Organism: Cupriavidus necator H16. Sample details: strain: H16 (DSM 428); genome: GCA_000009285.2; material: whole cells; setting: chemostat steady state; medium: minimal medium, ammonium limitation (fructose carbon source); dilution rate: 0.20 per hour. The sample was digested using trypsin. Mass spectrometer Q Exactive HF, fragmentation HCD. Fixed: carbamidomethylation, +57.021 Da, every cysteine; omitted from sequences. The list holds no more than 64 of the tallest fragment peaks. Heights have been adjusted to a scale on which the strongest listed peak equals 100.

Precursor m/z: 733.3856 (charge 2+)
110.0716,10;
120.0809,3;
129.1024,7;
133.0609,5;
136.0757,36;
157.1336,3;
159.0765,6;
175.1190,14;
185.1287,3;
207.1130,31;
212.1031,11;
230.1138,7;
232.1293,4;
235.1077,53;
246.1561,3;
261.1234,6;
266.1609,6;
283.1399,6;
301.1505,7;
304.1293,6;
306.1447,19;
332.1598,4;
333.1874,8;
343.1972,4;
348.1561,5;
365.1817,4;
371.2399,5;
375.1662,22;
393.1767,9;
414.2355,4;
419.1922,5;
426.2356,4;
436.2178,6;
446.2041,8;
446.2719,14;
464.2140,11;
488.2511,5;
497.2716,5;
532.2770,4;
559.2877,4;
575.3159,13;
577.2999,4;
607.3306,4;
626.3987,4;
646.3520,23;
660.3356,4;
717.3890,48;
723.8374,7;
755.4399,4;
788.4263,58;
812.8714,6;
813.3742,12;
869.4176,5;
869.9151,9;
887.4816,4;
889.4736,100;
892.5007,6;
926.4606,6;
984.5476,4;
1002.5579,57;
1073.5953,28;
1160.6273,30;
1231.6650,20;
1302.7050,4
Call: YAASALTAAAELSAR, 0.99
PTMs: none; Error: -0.4 ppm; From protein: ATP-dependent Clp protease ATP-binding subunit ClpA (clpA, Q0K794); Protein's organism: Cupriavidus necator; Neutral mass: 1464.757 Da
Peak identities: 136.0757 Imm-Y, 157.1336 internal AL-CO, 159.0765 internal AS, 175.1190 y1, 185.1287 internal AL, 207.1130 a2, 212.1031 internal AAS-H2O, 230.1138 internal AAS, 235.1077 b2, 246.1561 y2, 301.1505 internal AASA, 306.1447 b3, 333.1874 y3, 343.1972 internal ASAL, 365.1817 a4, 375.1662 b4-H2O, 393.1767 b4, 436.2178 a5, 446.2041 b5-H2O, 446.2719 y4, 464.2140 b5, 559.2877 b6-H2O, 575.3159 y5, 577.2999 b6, 607.3306 y13-H2O^2, 646.3520 y6, 660.3356 b7-H2O, 717.3890 y7, 788.4263 y8, 889.4736 y9, 984.5476 y10-H2O, 1002.5579 y10, 1073.5953 y11, 1160.6273 y12, 1231.6650 y13, 1302.7050 y14